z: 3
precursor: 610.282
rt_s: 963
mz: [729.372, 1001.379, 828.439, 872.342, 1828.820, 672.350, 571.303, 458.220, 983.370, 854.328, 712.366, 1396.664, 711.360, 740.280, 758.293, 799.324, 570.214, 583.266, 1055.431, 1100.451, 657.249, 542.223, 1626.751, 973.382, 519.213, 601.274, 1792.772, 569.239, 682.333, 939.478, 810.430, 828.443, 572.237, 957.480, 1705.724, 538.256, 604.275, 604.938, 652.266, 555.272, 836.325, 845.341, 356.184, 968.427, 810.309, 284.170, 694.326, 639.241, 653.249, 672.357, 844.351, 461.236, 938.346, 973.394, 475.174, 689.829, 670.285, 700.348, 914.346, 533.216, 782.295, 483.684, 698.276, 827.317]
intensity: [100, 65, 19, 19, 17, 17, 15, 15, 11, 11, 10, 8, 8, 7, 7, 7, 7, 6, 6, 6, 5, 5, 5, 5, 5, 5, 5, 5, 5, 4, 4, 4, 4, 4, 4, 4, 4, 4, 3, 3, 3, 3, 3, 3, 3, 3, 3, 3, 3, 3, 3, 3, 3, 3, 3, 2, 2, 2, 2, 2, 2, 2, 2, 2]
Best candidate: SDTEHSTNEVGTLC(+71.04)HK
How sure: 0.99
PTMs: propionamide on C14
Formula: C73H117N23O30S
Theoretical neutral mass: 1827.8057 Da
Explained intensity: 74%
Protein: Oxidation resistance protein 1 (OXR1, Q8N573)
Organism: Homo sapiens
Measured neutral mass: 1827.824 Da
Order taken from the database: S1-D2, T3-E4, H15-K16
Assigned peaks:
  729.37 y6
  1001.38 b9
  828.44 y7
  872.34 b8
  1828.82 precursor
  672.35 y5
  571.30 y4
  458.22 y3
  983.37 b9-18
  854.33 b8-18
  1396.66 y12
  711.36 y6-18
  740.28 b7-18
  758.29 b7
  570.21 b5
  1100.45 b10
  657.25 b6
  542.22 a5
  1626.75 y14
  973.38 a9
  939.48 y8-18
  810.43 y7-18
  957.48 y8
  604.28 precursor-18^3
  356.18 y6-18^2
  284.17 y2
  639.24 b6-18
  689.83 y12-18^2

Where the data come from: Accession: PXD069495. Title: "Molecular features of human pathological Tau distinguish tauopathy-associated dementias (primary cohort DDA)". Sample origin: Homo sapiens. Sample conditions: material: cerebral cortex; clinical group: Alzheimer disease; extract: sarkosyl-insoluble fraction. Protein cleavage by trypsin. The spectra were recorded on timsTOF Pro.